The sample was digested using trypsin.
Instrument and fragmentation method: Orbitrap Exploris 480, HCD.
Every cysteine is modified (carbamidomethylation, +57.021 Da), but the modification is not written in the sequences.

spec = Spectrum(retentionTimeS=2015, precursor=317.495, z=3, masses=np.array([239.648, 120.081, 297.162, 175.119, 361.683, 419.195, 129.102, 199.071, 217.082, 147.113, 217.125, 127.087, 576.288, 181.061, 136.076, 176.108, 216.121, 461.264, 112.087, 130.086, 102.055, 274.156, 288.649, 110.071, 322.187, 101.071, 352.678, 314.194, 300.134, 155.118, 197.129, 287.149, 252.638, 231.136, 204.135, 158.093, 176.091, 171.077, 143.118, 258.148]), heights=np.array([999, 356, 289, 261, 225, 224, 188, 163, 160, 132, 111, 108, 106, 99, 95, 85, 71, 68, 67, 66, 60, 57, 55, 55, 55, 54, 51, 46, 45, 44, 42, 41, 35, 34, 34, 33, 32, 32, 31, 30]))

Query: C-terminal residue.
Arginine [R].

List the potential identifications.
IDEDFRR
Confidence in the match: high

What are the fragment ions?
102.055 [Imm-E], 112.087 [Imm-R-NH3], 120.081 [Imm-F], 158.093 [y1-NH3], 175.119 [y1], 231.136 [y3-NH3++], 239.648 [y3++], 288.649 [y4-NH3++], 297.162 [y4++], 314.194 [y2-NH3], 352.678 [y5-H2O++], 361.683 [y5++], 419.195 [y6++], 461.264 [y3-NH3], 576.288 [y4-NH3]